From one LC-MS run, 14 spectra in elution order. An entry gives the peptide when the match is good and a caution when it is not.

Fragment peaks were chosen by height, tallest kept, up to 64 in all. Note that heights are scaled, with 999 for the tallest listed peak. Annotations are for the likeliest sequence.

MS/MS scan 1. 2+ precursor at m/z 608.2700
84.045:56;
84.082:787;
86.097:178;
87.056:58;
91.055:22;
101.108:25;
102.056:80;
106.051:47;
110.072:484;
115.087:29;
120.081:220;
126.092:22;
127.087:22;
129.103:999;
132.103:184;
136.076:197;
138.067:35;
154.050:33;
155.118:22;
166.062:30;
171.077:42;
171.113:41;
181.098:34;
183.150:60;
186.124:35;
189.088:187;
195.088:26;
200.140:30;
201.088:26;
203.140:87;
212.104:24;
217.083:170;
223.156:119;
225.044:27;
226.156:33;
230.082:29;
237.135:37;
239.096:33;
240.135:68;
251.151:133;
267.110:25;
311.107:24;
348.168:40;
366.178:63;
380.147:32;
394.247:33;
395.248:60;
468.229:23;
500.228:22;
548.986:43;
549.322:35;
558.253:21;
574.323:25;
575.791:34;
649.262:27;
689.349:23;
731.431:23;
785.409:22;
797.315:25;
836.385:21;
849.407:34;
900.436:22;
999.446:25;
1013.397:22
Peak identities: none made
Leading candidate: no reliable match

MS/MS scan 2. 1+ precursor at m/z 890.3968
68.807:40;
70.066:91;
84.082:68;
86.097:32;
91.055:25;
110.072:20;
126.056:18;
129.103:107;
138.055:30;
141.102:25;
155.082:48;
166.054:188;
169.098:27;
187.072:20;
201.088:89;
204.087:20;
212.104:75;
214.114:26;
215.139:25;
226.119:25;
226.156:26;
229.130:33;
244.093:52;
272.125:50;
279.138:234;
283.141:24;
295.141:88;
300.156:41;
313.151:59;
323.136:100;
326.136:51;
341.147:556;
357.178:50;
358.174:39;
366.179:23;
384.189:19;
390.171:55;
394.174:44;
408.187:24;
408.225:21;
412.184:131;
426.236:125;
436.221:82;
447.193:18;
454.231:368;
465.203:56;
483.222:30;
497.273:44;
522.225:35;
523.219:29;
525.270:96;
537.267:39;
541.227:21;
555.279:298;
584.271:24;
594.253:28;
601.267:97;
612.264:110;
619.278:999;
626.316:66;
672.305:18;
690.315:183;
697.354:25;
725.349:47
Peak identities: y1 at 166.054, y2 at 279.138, y4 at 465.203, y5 at 522.225, y6 at 619.278, y7 at 690.315, b2 at 201.088, b3 at 272.125, b6 at 483.222, b7 at 612.264, b8 at 725.349, y2-CH4SO at 215.139, y3-H2O at 390.171, y4-H2O at 447.193, y6-CH4SO at 555.279, y6-H2O at 601.267, y7-CH4SO at 626.316, y7-H2O at 672.305, b7-H2O at 594.253, a7 at 584.271, a8 at 697.354, int AP-CO at 141.102, int PG at 155.082, int AP at 169.098, int GE at 187.072, int PGG at 212.104, int APG at 226.119, int GGE at 244.093, int APGG at 283.141, int GEL at 300.156, int PGGE at 341.147, int GGEL at 357.178, int PGGEL at 454.231, imm(P) at 70.066, imm(L/I) at 86.097
Leading candidate: AEAPGGELM(ox), 99%

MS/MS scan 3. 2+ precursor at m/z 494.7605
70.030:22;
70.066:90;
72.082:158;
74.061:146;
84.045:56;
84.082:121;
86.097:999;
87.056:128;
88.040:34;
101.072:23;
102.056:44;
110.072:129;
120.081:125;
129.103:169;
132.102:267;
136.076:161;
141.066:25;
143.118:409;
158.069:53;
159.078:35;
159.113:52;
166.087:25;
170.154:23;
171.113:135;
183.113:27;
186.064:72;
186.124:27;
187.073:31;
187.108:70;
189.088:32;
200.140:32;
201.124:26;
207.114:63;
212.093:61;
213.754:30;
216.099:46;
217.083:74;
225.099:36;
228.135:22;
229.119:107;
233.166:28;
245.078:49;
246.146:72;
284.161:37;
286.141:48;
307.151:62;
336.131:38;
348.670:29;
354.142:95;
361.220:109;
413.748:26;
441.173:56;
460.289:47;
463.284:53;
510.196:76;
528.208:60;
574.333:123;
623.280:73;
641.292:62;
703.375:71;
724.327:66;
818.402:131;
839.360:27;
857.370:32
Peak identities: none made
Leading candidate: not identified

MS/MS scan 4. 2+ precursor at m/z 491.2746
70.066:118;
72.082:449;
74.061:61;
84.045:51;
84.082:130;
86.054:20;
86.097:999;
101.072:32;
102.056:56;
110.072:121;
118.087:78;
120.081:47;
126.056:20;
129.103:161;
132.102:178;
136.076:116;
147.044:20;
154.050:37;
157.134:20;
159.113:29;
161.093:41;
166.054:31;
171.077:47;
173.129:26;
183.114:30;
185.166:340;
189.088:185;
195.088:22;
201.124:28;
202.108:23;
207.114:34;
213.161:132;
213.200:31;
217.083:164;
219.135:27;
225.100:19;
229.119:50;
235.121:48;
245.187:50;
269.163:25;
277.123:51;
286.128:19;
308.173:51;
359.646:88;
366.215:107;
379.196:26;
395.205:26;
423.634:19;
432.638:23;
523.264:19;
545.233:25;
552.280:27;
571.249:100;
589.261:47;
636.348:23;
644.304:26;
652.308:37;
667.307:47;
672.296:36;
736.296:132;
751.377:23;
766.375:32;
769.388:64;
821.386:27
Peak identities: none made
Leading candidate: no confident match

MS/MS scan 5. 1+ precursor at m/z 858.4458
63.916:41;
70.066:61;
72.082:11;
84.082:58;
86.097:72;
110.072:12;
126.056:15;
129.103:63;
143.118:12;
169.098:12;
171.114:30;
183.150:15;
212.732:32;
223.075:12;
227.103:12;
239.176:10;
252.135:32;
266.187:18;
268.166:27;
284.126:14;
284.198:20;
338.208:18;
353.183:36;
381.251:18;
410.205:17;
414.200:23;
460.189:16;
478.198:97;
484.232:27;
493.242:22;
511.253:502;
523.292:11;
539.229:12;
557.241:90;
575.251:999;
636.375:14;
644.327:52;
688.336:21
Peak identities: y2 at 223.075, y5 at 478.198, y6 at 575.251, y7 at 688.336, b2 at 171.114, b3 at 284.198, b4 at 381.251, b7 at 636.375, y5-CH4SO at 414.200, y5-H2O at 460.189, y6-CH4SO at 511.253, y6-H2O at 557.241, a2 at 143.118, int PPG at 252.135, int PPGT at 353.183, int PPGTG at 410.205, imm(P) at 70.066, imm(V) at 72.082, imm(L/I) at 86.097
Leading candidate: AVIPPGTGM(ox), 98%

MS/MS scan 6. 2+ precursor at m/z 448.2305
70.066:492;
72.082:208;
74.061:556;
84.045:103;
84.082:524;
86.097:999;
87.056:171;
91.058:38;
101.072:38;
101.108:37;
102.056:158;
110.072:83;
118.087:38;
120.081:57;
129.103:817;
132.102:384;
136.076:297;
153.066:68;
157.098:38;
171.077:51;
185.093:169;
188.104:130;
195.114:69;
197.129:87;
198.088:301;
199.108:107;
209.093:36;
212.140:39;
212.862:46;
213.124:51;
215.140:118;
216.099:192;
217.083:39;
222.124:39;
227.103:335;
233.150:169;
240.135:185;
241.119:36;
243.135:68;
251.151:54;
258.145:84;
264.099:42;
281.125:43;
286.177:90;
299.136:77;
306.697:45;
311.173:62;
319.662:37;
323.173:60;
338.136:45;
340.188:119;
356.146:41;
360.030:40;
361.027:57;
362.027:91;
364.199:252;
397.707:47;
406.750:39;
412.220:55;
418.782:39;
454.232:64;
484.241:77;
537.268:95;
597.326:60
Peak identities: none made
Leading candidate: not identified

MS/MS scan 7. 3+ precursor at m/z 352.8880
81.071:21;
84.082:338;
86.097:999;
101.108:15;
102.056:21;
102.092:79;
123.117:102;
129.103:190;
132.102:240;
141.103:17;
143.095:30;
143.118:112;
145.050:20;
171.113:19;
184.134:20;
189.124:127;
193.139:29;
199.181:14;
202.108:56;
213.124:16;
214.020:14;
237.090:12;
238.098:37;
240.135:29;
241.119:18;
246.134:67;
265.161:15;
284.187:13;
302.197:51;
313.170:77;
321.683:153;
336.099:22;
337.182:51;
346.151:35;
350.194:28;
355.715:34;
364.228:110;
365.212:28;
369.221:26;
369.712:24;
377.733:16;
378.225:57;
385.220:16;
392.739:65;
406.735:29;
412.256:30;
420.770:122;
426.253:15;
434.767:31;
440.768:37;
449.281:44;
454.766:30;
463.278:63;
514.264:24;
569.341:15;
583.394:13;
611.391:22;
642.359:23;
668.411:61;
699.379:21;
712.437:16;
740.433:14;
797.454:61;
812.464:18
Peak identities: y1 at 132.102, b3 at 385.220, b4 at 514.264, b5 at 642.359, b5++ at 321.683, b6++ at 378.225, b7 at 812.464, b7++ at 406.735, b8++ at 463.278, b5-NH3++ at 313.170, b6-H2O++ at 369.221, b6-NH3++ at 369.712, b8-NH3++ at 454.766, int LG-CO at 143.118, int LG at 171.113, imm(K-NH3) at 84.082, imm(L/I) at 86.097, imm(K) at 101.108, imm(E) at 102.056
Leading candidate: RLDEKLGIL, 90%

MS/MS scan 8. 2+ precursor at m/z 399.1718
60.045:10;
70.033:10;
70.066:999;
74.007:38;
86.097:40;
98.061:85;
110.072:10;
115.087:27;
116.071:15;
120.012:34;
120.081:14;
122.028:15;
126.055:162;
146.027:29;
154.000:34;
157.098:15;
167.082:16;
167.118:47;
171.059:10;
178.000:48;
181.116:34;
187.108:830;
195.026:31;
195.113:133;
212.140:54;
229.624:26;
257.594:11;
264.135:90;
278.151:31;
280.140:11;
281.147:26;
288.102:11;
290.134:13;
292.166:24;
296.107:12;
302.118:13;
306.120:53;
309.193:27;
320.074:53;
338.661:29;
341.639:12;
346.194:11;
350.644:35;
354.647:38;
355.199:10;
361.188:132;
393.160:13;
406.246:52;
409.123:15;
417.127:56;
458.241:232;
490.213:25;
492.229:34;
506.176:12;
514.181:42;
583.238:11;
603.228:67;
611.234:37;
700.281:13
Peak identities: none made
Leading candidate: unknown

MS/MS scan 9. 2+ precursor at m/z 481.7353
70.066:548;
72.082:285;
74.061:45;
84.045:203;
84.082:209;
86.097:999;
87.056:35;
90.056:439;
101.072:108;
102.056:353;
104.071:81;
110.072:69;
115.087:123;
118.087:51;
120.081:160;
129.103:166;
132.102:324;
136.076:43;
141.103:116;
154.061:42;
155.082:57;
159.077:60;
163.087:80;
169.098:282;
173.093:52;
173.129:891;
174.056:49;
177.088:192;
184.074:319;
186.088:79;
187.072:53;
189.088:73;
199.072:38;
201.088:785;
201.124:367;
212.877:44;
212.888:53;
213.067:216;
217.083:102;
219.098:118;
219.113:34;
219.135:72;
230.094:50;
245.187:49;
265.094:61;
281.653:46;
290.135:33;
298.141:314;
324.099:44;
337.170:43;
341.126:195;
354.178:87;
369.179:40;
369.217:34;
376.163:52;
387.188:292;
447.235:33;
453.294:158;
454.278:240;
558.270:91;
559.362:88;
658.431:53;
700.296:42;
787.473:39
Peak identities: none made
Leading candidate: not identified

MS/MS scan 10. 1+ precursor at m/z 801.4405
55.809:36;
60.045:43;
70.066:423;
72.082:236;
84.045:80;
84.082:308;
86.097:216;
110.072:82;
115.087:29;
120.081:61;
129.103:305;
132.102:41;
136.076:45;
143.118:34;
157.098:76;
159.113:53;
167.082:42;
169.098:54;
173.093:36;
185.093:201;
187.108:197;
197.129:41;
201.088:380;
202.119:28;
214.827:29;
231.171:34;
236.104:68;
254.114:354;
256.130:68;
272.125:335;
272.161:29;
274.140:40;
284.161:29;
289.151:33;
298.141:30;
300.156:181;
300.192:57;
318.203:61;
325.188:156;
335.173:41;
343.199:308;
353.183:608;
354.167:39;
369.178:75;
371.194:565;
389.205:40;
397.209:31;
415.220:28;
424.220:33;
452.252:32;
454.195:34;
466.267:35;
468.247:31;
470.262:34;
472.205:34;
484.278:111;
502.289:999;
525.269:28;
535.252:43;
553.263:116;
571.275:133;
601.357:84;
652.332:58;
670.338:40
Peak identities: y1 at 132.102, y2 at 231.171, y3 at 318.203, y5 at 502.289, y6 at 601.357, b2 at 201.088, b3 at 300.156, b4 at 397.209, b6 at 571.275, b7 at 670.338, y3-H2O at 300.192, y5-H2O at 484.278, b6-H2O at 553.263, b7-H2O at 652.332, a2 at 173.093, a3 at 272.161, int PSS-H2O at 254.114, int SSV-H2O at 256.130, int PSS at 272.125, int SSV at 274.140, int VPS at 284.161, int VPSS at 371.194, imm(S) at 60.045, imm(P) at 70.066, imm(V) at 72.082, imm(E-H2O) at 84.045, imm(L/I) at 86.097
Leading candidate: AEVPSSVI, 90%

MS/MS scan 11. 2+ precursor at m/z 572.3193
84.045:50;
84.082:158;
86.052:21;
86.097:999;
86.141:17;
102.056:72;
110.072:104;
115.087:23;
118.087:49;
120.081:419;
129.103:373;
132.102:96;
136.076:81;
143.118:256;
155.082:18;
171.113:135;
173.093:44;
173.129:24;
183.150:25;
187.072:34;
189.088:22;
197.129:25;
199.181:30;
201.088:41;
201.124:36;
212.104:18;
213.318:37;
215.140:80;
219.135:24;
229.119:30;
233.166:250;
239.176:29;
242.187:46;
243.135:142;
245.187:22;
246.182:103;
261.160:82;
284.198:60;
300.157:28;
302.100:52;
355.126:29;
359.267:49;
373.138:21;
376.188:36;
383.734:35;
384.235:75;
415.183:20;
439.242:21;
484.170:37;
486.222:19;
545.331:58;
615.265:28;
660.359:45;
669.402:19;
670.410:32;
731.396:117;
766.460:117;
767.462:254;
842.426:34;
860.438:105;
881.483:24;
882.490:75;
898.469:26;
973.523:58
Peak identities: none made
Leading candidate: no confident match

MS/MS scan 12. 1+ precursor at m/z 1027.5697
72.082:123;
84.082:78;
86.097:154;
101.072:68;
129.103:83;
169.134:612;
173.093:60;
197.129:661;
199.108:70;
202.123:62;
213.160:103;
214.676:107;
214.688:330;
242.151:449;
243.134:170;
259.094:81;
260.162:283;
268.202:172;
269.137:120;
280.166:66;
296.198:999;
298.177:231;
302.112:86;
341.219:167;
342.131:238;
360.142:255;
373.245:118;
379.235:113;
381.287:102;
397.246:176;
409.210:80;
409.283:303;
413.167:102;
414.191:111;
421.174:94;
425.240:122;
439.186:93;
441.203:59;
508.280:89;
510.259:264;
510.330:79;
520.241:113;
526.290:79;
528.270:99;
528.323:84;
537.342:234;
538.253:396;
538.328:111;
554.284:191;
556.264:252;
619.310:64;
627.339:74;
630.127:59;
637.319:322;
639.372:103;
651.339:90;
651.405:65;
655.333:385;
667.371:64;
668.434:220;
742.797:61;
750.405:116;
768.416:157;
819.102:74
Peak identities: y2 at 260.162, y3 at 373.245, y6 at 668.434, b2 at 259.094, b3 at 360.142, b5 at 556.264, b6 at 655.333, b7 at 768.416, y2-H2O at 242.151, y6-NH3 at 651.405, b4-H2O at 439.186, b5-H2O at 538.253, b6-H2O at 637.319, b7-H2O at 750.405, a5 at 528.270, a6 at 627.339, int TPV-H2O at 280.166, int PVV at 296.198, int TPV at 298.177, int VLQ at 341.219, int TPVV at 397.246, int PVVL at 409.283, int PVVLQ at 537.342, imm(V) at 72.082, imm(L/I) at 86.097, imm(Q) at 101.072
Leading candidate: EETPVVLQL, 95%

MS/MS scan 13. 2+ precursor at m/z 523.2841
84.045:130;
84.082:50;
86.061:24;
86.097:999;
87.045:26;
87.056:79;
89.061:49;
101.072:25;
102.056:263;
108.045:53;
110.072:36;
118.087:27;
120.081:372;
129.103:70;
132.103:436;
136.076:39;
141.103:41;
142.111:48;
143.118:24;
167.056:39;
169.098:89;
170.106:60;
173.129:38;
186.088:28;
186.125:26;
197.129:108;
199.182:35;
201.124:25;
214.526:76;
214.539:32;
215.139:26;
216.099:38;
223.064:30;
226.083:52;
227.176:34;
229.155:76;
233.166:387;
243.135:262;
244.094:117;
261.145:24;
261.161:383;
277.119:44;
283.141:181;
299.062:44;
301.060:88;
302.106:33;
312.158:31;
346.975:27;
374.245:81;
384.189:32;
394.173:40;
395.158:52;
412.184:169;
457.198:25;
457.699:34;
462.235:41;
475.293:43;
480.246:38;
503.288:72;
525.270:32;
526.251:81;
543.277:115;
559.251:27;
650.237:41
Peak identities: none made
Leading candidate: not identified

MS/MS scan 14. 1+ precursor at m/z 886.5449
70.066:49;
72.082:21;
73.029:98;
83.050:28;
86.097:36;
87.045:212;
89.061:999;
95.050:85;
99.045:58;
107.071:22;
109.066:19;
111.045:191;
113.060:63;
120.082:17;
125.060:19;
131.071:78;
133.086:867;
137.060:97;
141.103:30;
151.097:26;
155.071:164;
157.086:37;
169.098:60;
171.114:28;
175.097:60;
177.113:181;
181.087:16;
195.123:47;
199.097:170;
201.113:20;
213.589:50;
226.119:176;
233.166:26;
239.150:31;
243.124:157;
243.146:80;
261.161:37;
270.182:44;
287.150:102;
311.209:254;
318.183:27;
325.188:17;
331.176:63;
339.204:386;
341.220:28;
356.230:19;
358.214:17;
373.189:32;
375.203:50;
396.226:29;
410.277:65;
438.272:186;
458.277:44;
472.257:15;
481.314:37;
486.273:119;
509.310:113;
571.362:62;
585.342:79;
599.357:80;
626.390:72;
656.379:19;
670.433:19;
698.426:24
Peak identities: y7 at 626.390, b2 at 261.161, b3 at 358.214, b5 at 486.273, b6 at 599.357, b7 at 698.426, y2-H2O at 171.114, y3-H2O at 270.182, a2 at 233.166, a5 at 458.277, a6 at 571.362, a7 at 670.433, imm(P) at 70.066, imm(V) at 72.082, imm(L/I) at 86.097, imm(F) at 120.082
Leading candidate: FLPAGIVAV, 90%

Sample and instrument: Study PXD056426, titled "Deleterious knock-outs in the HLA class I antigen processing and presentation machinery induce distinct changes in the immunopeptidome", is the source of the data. Species of origin: Homo sapiens. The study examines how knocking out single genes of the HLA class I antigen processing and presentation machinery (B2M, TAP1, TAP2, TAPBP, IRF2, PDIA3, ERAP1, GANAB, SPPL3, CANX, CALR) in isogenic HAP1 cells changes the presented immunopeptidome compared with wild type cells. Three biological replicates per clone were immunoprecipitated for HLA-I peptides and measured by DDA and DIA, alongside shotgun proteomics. These are peptides measured without any protease digest. The spectra come from Q Exactive HF, and fragmentation was by HCD.